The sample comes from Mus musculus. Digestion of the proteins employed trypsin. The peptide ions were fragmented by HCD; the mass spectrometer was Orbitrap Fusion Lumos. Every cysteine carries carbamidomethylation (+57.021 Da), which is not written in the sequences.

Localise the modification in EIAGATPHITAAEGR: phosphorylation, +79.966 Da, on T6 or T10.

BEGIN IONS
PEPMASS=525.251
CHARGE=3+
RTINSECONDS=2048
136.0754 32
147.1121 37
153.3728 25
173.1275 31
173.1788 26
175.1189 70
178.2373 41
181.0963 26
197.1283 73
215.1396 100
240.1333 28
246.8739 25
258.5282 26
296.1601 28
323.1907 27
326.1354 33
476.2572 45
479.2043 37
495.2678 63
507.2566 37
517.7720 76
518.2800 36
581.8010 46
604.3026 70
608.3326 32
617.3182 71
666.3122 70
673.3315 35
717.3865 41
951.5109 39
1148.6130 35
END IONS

Supporting ion data: y9²⁺ at 476.2572, y6 at 604.3026 and y7 at 717.3865. Fit: T6, not T10. Site = T6; peptide = EIAGAT(ph)PHITAAEGR.

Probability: 99%
Peak assignments: 175.1189 -> y1, 181.0963 -> y3²⁺, 604.3026 -> y6, 717.3865 -> y7, 951.5109 -> y9, 476.2572 -> y9²⁺, 666.3122 -> y13²⁺, 517.7720 -> y10-H3PO4²⁺, 581.8010 -> y12-H3PO4²⁺, 617.3182 -> y13-H3PO4²⁺, 296.1601 -> b3-H2O, 215.1396 -> a2